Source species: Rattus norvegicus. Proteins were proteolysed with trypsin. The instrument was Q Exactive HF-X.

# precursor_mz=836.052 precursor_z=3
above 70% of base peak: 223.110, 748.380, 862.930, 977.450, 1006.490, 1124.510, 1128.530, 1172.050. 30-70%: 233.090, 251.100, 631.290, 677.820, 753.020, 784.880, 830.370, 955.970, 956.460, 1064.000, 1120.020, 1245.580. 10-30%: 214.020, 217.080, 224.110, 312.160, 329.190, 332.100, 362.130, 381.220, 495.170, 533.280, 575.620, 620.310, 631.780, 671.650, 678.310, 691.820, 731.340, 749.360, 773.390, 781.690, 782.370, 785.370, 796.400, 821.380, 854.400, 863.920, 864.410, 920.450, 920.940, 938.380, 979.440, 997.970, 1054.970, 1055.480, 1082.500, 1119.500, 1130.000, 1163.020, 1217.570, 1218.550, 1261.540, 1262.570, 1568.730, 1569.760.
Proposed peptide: YSEDTADRPPLHFNDQSGFGPR
Reliability: secure
Modified residues: none
Elemental formula: C109H156N32O37
Matched intensity: 72%
Bond coverage: 15 of 21
Taxon: Rattus norvegicus
Observed mass: 2505.134 Da
Residues the ladder does not order: P9-L11, N14-D15, G18-F19, G20-R22
Peak labels: 329.19 is y3+; 533.28 is y5+; 620.31 is y6+; 748.38 is y7+; 977.45 is y9+; 1124.51 is y10+; 631.29 is y11++; 1568.73 is y14+; 784.88 is y14++; 862.93 is y15++; 920.45 is y16++; 955.97 is y17++; 1006.49 is y18++; 1064.00 is y19++; 1128.53 is y20++; 1172.05 is y21++; 781.69 is y21+++; 251.10 is b2+; 495.17 is b4+; 938.38 is b8+; 1245.58 is b11+; 691.82 is b12++; 731.34 is y7-NH3+; 997.97 is y18-NH3++; 1055.48 is y19-NH3++; 1119.50 is y20-H2O++; 1120.02 is y20-NH3++; 1163.02 is y21-H2O++; 233.09 is b2-H2O+; 362.13 is b3-H2O+; 223.11 is a2+; 1217.57 is a11+; 830.37 is parent-NH3+++; 217.08 is SE internal